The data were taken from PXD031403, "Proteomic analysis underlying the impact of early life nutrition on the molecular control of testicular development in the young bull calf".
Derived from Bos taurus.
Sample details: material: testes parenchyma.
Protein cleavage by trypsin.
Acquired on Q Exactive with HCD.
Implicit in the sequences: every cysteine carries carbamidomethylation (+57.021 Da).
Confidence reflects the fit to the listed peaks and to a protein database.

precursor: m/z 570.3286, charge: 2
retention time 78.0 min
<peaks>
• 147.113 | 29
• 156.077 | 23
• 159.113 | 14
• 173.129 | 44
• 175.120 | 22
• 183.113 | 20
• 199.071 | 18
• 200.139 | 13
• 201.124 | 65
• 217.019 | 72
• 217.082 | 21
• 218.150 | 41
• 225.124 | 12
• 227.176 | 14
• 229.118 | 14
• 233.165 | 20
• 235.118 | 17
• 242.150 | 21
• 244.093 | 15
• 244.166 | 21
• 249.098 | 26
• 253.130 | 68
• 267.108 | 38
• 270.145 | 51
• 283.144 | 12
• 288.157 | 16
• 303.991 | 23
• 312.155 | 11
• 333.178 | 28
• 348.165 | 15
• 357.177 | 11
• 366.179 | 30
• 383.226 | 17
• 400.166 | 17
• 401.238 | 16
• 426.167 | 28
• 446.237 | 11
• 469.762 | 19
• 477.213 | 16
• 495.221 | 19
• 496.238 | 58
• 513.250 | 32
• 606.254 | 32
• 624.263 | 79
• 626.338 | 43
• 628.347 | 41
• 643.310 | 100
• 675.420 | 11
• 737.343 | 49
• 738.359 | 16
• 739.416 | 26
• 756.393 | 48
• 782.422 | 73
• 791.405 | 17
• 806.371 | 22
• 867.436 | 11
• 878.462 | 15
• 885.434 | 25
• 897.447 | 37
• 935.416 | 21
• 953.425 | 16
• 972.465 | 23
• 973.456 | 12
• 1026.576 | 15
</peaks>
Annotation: y1 (156.077), a2 (173.129), b2-H2O (183.113), b2 (201.124), y2-H2O (235.118), y2 (253.130), b3-H2O (270.145), b3 (288.157), b4-H2O (383.226), y3 (400.166), b4 (401.238), y4 (513.250), y5 (626.338), y6-CH4SO (675.420), y6 (739.416), y9 (1026.576)
ID: LSSLIIIM[Oxidation]PH - 0.99
Monoisotopic mass: 1138.6420 Da
Source protein: Serpin H1 (SERPINH1, Q2KJH6)
Protein positions: 264-273
Species: Bos taurus
Precursor neutral mass: 1138.643 Da
Residues whose order the peaks leave open: none